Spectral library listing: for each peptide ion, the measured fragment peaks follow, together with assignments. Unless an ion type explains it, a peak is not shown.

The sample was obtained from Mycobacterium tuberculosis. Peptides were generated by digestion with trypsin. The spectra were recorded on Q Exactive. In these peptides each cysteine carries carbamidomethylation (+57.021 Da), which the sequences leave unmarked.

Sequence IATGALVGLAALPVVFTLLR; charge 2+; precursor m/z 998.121
• (120.081 : 48) F immonium
• (157.134 : 15) a(2)
• (175.118 : 49) y(1)
• (185.128 : 29) b(2)
• (230.113 : 21) int ATG
• (242.149 : 23) int GAL
• (301.149 : 32) int ATGA
• (313.184 : 21) int GLAA
• (325.187 : 13) b(4)-H2O
• (396.226 : 16) b(5)-H2O
• (414.234 : 46) b(5)
• (665.387 : 14) b(8)-H2O
• (944.585 : 48) y(8)
• (1057.668 : 36) y(9)
• (1128.709 : 56) y(10)
• (1199.739 : 67) y(11)
• (1312.817 : 20) y(12)
• (1369.877 : 100) y(13)
• (1468.935 : 25) y(14)
Probability correct: 0.99

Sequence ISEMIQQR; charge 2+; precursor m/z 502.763
• (173.127 : 55) a(2)
• (175.121 : 46) y(1)
• (303.173 : 44) y(2)
• (431.241 : 48) y(3)
• (544.317 : 58) y(4)
• (675.356 : 51) y(5)
• (804.395 : 55) y(6)
• (891.431 : 100) y(7)
Probability correct: 0.99

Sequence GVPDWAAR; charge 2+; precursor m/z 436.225
• (175.118 : 38) y(1)
• (317.192 : 42) y(3)
• (503.276 : 100) y(4)
• (618.294 : 72) y(5)
Probability correct: 0.99